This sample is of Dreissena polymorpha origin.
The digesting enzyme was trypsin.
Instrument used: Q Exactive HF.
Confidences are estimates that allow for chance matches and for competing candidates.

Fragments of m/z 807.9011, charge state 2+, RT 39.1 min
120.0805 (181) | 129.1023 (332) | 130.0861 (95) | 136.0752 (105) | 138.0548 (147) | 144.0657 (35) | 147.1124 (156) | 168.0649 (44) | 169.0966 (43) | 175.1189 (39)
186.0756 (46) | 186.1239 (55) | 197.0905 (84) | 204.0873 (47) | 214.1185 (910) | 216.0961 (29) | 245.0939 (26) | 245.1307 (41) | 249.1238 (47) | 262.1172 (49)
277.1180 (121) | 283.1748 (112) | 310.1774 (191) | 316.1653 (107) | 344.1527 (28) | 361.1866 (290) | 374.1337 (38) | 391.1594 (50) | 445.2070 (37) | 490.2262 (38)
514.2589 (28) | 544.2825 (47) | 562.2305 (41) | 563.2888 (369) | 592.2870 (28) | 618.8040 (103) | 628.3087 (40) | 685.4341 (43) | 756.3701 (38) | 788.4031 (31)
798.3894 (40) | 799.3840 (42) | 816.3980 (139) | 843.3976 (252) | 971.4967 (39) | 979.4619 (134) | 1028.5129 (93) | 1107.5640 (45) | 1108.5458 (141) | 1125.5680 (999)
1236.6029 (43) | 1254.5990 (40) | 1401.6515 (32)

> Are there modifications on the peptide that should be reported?
No, nothing to report.

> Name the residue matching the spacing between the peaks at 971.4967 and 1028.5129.
Delta = 57.0162; match: glycine (G) (residue mass 57.0215).

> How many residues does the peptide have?
14 residues in total.

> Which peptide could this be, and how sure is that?
VNFEPGKSQNGFYK (confidence 0.99)

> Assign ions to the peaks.
120.0805 Imm-F, 129.1023 y1-H2O, 130.0861 y1-NH3, 136.0752 Imm-Y, 147.1124 y1, 186.1239 a2, 197.0905 b2-NH3, 214.1185 b2, 216.0961 internal SQ, 249.1238 internal FE-CO, 262.1172 internal NF, 277.1180 internal FE, 283.1748 internal PGK, 310.1774 y2, 361.1866 b3, 391.1594 internal NFE, 490.2262 b4, 514.2589 y4, 563.2888 y10++, 618.8040 y11-H2O++, 628.3087 y5, 756.3701 y6, 799.3840 prec-NH3++, 843.3976 y7, 971.4967 y8, 1028.5129 y9, 1107.5640 y10-H2O, 1108.5458 y10-NH3, 1125.5680 y10, 1236.6029 y11-H2O, 1254.5990 y11

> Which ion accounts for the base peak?
What appears at m/z 1125.5680 is y10, namely the last 10 residues (PGKSQNGFYK), charge 1+.

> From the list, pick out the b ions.
b2, b3 and b4.

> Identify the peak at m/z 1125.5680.
For m/z 1125.5680, the assignment is y10: the last 10 residues (PGKSQNGFYK), charge 1+.